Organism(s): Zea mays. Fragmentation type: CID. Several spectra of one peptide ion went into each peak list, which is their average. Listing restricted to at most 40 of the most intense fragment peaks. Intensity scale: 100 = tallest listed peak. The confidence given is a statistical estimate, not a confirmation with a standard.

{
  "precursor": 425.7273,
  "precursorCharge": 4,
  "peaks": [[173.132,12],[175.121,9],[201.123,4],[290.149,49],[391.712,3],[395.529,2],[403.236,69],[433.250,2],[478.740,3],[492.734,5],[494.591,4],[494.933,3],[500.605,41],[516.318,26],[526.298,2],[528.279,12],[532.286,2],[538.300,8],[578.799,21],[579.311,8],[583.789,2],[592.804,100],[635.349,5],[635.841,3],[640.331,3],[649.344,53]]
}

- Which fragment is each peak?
  a2 (173.132); y1 (175.121); b2 (201.123); y2 (290.149); b10³⁺ (395.529); y3 (403.236); y10³⁺ (433.250); y12³⁺ (500.605); y4 (516.318); b9²⁺ (528.279); y13³⁺ (538.300); b10-H2O²⁺ (583.789); b10²⁺ (592.804); b11-H2O²⁺ (640.331); b11²⁺ (649.344)

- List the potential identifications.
    SLSDRRPWGELLDR 99%

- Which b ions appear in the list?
  b2, b9, b10 and b11.

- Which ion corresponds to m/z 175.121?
  The peak at m/z 175.121 belongs to y1, i.e. the last residue (R), charge 1+.